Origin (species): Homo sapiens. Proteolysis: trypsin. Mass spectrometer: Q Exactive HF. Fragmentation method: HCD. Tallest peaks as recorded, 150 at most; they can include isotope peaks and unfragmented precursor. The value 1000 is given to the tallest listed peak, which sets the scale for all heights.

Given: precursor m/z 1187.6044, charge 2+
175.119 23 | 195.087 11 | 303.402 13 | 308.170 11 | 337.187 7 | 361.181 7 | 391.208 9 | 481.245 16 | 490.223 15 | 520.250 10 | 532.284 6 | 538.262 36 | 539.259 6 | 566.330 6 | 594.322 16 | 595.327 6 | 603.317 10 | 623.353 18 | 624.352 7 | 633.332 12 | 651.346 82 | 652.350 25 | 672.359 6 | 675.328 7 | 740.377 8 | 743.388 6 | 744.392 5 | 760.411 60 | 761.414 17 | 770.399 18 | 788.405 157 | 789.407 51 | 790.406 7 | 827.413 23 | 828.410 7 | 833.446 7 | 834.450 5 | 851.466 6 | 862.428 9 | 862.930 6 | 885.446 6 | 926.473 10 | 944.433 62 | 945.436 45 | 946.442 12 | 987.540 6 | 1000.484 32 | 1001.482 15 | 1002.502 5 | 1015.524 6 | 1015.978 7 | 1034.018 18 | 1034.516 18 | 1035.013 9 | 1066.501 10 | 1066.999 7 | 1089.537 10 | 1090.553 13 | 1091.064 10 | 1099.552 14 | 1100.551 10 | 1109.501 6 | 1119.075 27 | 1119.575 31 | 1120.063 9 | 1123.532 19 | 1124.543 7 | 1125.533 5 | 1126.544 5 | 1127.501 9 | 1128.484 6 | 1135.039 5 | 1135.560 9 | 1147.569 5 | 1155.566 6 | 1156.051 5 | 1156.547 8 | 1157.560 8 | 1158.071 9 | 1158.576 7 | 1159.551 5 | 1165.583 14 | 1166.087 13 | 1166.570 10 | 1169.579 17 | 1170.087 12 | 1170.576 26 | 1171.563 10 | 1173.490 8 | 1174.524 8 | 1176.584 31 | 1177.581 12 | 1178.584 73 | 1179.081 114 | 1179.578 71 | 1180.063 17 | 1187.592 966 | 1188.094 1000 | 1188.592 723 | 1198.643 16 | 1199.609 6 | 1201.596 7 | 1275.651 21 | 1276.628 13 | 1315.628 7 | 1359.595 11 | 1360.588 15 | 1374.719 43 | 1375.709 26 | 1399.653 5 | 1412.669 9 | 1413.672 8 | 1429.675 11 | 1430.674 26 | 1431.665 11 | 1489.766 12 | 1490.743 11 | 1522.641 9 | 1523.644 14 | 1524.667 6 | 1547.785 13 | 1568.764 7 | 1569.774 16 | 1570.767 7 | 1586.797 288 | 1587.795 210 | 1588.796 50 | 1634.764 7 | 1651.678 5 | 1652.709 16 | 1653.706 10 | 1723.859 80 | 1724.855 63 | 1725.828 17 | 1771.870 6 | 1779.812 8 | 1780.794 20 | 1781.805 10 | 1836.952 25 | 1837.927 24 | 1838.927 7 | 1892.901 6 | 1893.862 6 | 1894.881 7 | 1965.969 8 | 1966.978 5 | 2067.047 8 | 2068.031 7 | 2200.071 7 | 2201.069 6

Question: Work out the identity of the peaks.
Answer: 175.119 [y1], 532.284 [y4], 603.317 [y5], 740.377 [y6], 827.413 [y7], 926.473 [y8], 1089.537 [y9], 1176.584 [y10], 1275.651 [y11], 1374.719 [y12], 1489.766 [y13], 1586.797 [y14], 1723.859 [y15], 862.428 [y15^2], 1836.952 [y16], 1965.969 [y17], 2067.047 [y18], 1034.018 [y18^2], 1090.553 [y19^2], 1119.075 [y20^2], 195.087 [b2], 308.170 [b3], 538.262 [b5], 651.346 [b6], 788.405 [b7], 885.446 [b8], 1000.484 [b9], 1099.552 [b10], 1198.643 [b11], 1547.785 [b14], 1771.870 [b16], 2200.071 [b20], 1159.551 [y10-NH3], 1568.764 [y14-H2O], 1569.774 [y14-NH3], 391.208 [b4-H2O], 520.250 [b5-H2O], 633.332 [b6-H2O], 770.399 [b7-H2O], 623.353 [a6], 760.411 [a7], 1178.584 [parent-H2O^2], 1187.592 [parent^2], 624.352 [a6 isotope], 652.350 [b6 isotope], 761.414 [a7 isotope], 789.407 [b7 isotope], 790.406 [b7 2nd isotope], 828.410 [y7 isotope], 862.930 [y15^2 isotope], 1001.482 [b9 isotope], 1034.516 [y18^2 isotope], 1035.013 [y18^2 2nd isotope], 1091.064 [y19^2 isotope], 1100.551 [b10 isotope], 1119.575 [y20^2 isotope], 1177.581 [y10 isotope], 1179.081 [parent-H2O^2 isotope], 1179.578 [parent-H2O^2 2nd isotope], 1188.094 [parent^2 isotope], 1188.592 [parent^2 2nd isotope], 1570.767 [y14-NH3 isotope], 1587.795 [y14 isotope], 1588.796 [y14 2nd isotope], 1724.855 [y15 isotope], 1966.978 [y17 isotope], 2201.069 [b20 isotope]

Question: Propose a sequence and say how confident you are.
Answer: HGITELHPDVVSYVSHATQQR
Posterior probability: 0.99

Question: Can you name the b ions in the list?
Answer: b2, b3, b5, b6, b7, b8, b9, b10, b11, b14, b16 and b20.